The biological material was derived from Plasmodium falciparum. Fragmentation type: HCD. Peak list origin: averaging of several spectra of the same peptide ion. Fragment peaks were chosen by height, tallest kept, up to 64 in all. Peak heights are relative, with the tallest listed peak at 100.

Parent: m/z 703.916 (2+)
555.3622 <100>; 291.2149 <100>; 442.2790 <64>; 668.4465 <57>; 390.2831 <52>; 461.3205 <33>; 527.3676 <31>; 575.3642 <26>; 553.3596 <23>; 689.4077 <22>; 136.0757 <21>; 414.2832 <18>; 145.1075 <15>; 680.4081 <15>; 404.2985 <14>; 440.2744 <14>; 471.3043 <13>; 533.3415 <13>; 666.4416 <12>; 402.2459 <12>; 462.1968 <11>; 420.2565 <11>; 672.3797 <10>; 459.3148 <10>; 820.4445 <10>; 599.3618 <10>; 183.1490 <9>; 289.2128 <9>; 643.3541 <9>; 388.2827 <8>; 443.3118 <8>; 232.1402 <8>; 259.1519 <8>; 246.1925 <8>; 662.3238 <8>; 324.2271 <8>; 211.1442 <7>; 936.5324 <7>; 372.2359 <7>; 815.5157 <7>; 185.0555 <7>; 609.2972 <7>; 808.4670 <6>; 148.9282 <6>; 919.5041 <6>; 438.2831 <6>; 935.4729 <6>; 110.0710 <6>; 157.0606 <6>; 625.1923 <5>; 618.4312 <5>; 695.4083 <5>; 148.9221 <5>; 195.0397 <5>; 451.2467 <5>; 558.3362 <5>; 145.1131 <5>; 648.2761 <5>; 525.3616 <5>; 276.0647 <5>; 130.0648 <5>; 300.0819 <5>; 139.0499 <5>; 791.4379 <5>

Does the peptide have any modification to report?
Yes, specifically an iTRAQ 4-plex tag on the N-terminus and an iTRAQ 4-plex tag on K9.

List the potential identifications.
(itraq4)-NLVQQFLEK(itraq4) (almost certain)

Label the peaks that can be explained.
y1: 291.2149
y2: 420.2565
y3: 533.3415
y4: 680.4081
y5: 808.4670
y6: 936.5324
b1: 259.1519
b2: 372.2359
b3: 471.3043
b4: 599.3618
y2-H2O: 402.2459
y5-NH3: 791.4379
y6-NH3: 919.5041
a3: 443.3118
prec-NH3^2: 695.4083
whole tag: 145.1075

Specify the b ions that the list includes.
b1, b2, b3 and b4.

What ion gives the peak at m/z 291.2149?
The peak at m/z 291.2149 belongs to y1, i.e. the last residue (K), charge 1+.

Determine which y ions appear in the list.
y1, y2, y3, y4, y5 and y6.